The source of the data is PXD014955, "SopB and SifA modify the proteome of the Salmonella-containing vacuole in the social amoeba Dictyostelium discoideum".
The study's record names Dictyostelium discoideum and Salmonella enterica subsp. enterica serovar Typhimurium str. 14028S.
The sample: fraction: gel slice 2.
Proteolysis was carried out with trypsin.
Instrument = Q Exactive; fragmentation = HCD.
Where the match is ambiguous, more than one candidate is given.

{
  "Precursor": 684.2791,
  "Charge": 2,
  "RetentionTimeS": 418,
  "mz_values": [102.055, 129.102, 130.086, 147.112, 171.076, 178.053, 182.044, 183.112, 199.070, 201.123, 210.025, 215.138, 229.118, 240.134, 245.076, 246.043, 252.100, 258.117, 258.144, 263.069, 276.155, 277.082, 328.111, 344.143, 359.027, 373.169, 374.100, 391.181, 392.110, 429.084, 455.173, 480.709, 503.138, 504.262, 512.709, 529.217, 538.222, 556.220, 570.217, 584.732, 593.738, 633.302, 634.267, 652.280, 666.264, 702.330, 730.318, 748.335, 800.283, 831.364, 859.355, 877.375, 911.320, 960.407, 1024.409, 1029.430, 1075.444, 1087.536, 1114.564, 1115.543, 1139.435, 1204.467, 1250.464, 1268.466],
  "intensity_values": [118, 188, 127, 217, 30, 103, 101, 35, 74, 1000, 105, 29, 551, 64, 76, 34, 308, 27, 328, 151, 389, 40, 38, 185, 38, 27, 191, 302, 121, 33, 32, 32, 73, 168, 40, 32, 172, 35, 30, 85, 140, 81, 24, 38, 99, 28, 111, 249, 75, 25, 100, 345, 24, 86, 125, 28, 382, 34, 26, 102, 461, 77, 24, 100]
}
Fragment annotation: y1 = 147.112, y2 = 276.155, y3 = 391.181, y4 = 504.262, y5 = 633.302, y6 = 748.335, y7 = 877.375, y8 = 1024.409, y8++ = 512.709, y9 = 1139.435, y9++ = 570.217, y10 = 1268.466, b2 = 229.118, b3 = 344.143, y1-H2O = 129.102, y1-NH3 = 130.086, y2-H2O = 258.144, y3-H2O = 373.169, y6-H2O = 730.318, y7-H2O = 859.355, y8-CH4SO = 960.407, y8-CH4SO++ = 480.709, y9-CH4SO = 1075.444, y9-CH4SO++ = 538.222, y10-H2O = 1250.464, b5-CH4SO = 556.220, a2 = 201.123, p-CH4SO++ = 652.280, int ED = 245.076, int DM[Oxidation] = 263.069, int M[Oxidation]E = 277.082, int EDM[Oxidation]-H2O = 374.100, int EDM[Oxidation] = 392.110, immonium E = 102.055
ID: VEDM[Oxidation]ES[Formyl]ELDEK [0.90]
Chemical formula: C54H86N12O27S
Mass error: -0.7 ppm
Intensity explained: 77%
Bond coverage: 10 of 10
From protein: Myosin-2 heavy chain (mhcA, P08799)
Position in protein: 900-910
Species: Dictyostelium discoideum
Precursor neutral mass: 1366.544 Da
Order not shown by the fragments: none